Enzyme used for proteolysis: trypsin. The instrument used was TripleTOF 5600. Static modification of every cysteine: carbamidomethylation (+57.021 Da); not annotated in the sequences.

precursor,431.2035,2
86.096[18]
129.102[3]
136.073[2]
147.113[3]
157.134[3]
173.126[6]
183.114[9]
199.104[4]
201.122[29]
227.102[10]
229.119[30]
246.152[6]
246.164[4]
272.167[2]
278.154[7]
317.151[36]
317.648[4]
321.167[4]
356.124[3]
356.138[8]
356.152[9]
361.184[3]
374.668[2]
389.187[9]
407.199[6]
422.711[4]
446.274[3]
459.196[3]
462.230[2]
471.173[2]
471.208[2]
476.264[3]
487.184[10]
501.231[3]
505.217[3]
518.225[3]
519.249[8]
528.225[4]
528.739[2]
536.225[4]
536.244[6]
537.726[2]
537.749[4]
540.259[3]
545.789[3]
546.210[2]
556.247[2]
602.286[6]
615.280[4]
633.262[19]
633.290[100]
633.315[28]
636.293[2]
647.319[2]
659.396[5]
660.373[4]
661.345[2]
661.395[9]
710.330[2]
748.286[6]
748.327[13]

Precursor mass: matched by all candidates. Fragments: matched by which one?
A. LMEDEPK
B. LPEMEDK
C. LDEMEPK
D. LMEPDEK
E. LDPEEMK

Selected: E, LDPEEMK.

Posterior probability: 99%
Annotation:
imm L/I: 86.096
y1-H2O: 129.102
y1: 147.113
a2: 201.122
PE internal: 227.102
b2: 229.119
y2: 278.154
y5^2+: 317.151
y6^2+: 374.668
y3-H2O: 389.187
y3: 407.199
DPEE internal: 471.173
PEEM internal: 487.184
y4-H2O: 518.225
y4: 536.244
y5-H2O: 615.280
y5: 633.290
y6: 748.327